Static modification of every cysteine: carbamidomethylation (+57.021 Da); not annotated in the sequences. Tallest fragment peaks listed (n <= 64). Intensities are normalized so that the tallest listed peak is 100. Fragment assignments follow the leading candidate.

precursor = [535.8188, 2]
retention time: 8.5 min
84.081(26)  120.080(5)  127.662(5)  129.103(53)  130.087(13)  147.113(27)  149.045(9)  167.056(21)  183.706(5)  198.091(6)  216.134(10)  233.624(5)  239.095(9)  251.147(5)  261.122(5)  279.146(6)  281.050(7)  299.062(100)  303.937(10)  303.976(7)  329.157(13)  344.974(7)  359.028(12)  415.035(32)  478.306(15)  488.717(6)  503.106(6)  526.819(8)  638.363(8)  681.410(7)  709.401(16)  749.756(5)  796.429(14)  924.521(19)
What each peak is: 147.11 is y1 +K, 478.31 is y9^2, 329.16 is b3 +DGR, 638.36 is b6 +PLV, 709.40 is b7 +A, 796.43 is b8 +S, 924.52 is b9 +K, 129.10 is y1-18, 130.09 is y1-17, 526.82 is precursor-18^2, 84.08 is imm(K-17)
Proposed peptide: DGRPLVASKK (secure)
Chemical formula: C46H83N15O14
Calculated monoisotopic mass: 1069.6244 Da
Mass error: -1.3 ppm
Cleavages seen: 6 of 9
Protein match: Titin (Ttn, A2ASS6)
Protein's organism: Mus musculus
Measured neutral mass: 1069.623 Da

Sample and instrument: Taxon: Mus musculus. The peptides come from proteins digested with trypsin. For these measurements the instrument was Q Exactive HF and fragmentation was done by HCD.